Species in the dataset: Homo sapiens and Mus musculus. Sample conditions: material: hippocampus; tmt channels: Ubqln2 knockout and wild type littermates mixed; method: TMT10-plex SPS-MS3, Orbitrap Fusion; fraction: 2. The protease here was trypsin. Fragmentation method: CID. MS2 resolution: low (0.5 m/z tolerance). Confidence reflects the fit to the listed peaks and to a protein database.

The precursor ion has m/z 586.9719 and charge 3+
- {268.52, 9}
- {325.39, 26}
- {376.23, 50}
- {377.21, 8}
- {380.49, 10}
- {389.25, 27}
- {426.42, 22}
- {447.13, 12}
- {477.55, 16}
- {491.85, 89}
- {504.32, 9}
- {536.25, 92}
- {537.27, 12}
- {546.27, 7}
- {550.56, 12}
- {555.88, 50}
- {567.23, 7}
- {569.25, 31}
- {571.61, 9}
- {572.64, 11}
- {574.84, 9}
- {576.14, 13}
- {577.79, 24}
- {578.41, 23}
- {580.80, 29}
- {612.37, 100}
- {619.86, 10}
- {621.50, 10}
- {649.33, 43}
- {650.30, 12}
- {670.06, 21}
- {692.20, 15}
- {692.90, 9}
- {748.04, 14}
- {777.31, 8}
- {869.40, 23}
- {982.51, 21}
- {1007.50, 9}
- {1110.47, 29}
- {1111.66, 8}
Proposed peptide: [TMT6plex]-FMMDDIQLC[Carbamidomethyl]K[TMT6plex] (99%)
Modified residues: a TMT 6/10/11-plex tag on the N-terminus, carbamidomethylation on C9 and a TMT 6/10/11-plex tag on K10; Molecular formula: C71[13C]8H129N15[15N]2O21S3; Monoisotopic mass: 1757.8920 Da; Intensity explained: 66%; Cleavages seen: 5 of 9; Neutral mass: 1757.894 Da
Interpreted peaks:
y2++ 268.52
y3++ 325.39
y1 376.23
y4++ 389.25
b6++ 491.85
y2 536.25
y2 iso1 537.27
b7++ 555.88
b8++ 612.37
y3 649.33
y3 iso1 650.30
b9++ or y9++ 692.20
y4 777.31
b5 869.40
b6 982.51
b7 1110.47
b7 iso1 1111.66